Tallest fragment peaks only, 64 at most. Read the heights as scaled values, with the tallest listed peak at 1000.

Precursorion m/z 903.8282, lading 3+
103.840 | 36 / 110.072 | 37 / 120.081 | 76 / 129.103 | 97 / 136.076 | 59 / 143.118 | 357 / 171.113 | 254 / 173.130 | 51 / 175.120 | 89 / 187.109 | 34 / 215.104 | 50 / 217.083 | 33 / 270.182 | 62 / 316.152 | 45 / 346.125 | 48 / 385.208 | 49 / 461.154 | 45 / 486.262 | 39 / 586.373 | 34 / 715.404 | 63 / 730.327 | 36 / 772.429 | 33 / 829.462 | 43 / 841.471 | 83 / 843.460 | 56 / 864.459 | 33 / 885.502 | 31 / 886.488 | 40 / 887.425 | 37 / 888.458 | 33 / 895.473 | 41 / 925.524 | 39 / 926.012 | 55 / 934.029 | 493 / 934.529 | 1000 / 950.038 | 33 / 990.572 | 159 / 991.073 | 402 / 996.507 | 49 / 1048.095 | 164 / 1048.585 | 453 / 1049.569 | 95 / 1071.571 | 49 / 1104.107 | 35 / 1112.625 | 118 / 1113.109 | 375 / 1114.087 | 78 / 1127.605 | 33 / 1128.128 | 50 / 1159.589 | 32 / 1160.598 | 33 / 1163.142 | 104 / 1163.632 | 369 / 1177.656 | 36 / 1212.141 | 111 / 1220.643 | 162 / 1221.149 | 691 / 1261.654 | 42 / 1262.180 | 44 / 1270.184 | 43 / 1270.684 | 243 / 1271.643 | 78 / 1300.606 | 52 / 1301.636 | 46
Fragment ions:
- 175.120: y1 +R
- 586.373: y5
- 715.404: y6 +E
- 843.460: y7 +Q
- 885.502: y15^2
- 934.029: y16^2 +P
- 990.572: y17^2 +L
- 1048.095: y18^2 +D
- 1112.625: y19^2 +E
- 1163.142: y20^2 +T
- 1220.643: y21^2 +D
- 1270.184: y22^2 +V
- 171.113: b2 +GI
- 270.182: b3 +V
- 385.208: b4 +D
- 486.262: b5 +T
- 730.327: b7 +ED
- 925.524: y16-NH3^2
- 1104.107: y19-NH3^2
- 1212.141: y21-NH3^2
- 1261.654: y22-NH3^2
- 1160.598: b21-NH3^2
- 143.118: a2
- 316.152: int VDT
- 346.125: int DTE
- 461.154: int DTED
- 934.529: y16^2 13C
Hits:
#1 GIVDTEDLPLNISRETLQENVVVR (confidence 99%)
Modified residues: none
Calculated monoisotopic mass: 2708.4345 Da
Share of listed intensity explained: 48%
Protein match: Chaperone protein HtpG (htpG, Q728G0)
Order not shown by the fragments: G1-I2, L10-L17, N20-V23

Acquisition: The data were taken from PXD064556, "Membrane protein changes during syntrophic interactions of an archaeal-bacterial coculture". Organisms in this study: Nitratidesulfovibrio vulgaris str. Hildenborough and Methanococcus maripaludis S2. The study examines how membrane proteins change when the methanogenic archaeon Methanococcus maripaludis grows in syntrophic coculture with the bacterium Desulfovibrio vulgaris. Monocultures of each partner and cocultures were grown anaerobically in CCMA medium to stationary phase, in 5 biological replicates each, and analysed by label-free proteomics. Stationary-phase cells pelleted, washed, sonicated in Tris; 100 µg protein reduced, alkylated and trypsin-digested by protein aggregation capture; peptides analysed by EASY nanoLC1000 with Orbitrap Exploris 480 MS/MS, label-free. Sample conditions: material: whole cells; medium: CCMA medium, anaerobic, 37 °C; time: stationary phase. The proteins were cleaved with trypsin. Data were collected with HCD fragmentation on Orbitrap Exploris 480.